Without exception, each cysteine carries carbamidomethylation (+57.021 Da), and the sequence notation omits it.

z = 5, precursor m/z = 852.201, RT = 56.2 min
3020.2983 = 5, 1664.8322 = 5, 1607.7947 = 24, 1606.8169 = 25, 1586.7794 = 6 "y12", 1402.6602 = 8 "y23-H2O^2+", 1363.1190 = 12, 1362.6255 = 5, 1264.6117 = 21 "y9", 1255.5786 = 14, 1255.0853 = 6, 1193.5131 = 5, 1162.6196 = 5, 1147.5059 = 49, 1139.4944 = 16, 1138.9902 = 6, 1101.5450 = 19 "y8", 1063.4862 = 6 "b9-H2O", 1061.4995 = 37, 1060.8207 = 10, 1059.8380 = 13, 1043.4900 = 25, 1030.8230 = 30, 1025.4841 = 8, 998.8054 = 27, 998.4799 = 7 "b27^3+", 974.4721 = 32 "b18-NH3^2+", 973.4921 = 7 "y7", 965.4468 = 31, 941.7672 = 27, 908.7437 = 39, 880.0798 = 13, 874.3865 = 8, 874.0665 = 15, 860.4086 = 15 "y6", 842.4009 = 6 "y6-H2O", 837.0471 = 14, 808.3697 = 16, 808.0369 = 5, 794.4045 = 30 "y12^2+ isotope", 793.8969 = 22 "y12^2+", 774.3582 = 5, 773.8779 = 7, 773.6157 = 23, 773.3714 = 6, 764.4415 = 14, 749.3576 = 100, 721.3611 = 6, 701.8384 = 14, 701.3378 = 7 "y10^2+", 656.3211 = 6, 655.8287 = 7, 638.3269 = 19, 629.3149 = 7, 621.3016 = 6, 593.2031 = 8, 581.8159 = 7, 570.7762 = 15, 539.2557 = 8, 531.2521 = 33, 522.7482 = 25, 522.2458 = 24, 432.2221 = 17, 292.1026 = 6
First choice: [Acetyl]-QAQQMVQPQSPVAVSQSKPGCYDNGKHYQINQQWER
Chance of being right: 60%
Observed mass: 4255.969 Da

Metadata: Species of origin: Homo sapiens. Digestion of the proteins employed trypsin. Fragmentation was carried out by HCD.